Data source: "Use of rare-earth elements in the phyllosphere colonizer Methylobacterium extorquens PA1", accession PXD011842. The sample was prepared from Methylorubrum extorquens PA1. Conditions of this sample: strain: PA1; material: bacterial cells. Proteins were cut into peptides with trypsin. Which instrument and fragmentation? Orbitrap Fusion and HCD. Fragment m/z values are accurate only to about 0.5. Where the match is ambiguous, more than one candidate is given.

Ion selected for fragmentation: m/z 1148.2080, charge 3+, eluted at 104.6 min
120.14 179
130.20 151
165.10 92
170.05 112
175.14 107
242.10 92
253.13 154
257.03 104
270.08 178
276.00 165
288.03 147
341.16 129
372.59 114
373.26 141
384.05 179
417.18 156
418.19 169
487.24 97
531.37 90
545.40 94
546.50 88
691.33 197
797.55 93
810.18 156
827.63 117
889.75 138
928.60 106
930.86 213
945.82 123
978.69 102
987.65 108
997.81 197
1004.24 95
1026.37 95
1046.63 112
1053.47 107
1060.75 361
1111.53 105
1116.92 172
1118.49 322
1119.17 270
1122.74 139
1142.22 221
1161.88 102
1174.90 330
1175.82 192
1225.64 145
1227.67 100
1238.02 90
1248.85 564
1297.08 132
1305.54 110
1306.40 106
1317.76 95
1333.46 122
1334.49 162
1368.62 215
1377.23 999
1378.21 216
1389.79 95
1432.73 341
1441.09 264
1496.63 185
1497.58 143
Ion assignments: y1 +R 175.14, y2 +T 276.00, y3 +P 373.26, y4 +N 487.24, y8 928.60, y10 +HC(+57.02) 1225.64, y16 2+ 930.86, y18 2+ +FL 1060.75, y19 2+ +D 1118.49, y20 2+ +L 1174.90, y23 2+ +GLF 1333.46, b2 +WT 288.03, b5 +FQQ 691.33, b2-H2O 270.08, b3-H2O 417.18, b11-H2O 1305.54, y7 or b14 2+ 827.63, y25 2+ or b24-H2O 2+ 1441.09, parent-H2O 3+ 1142.22, immonium F 120.14, b11-H2O iso1 1306.40
Ranked matches: {"WTFQQSGLFLDFLAGNQTYHC(+57.02)TPWGNPTR": 0.99}
Mods: carbamidomethylation on C21 | Precursor error: +0.9 ppm | Species: Methylorubrum extorquens | Measured neutral mass: 3441.602 Da | Residues whose order the peaks leave open: W1-T2, F3-Q5, G7-F9, F12-L13, A14-Y19, H20-C21, T22-G25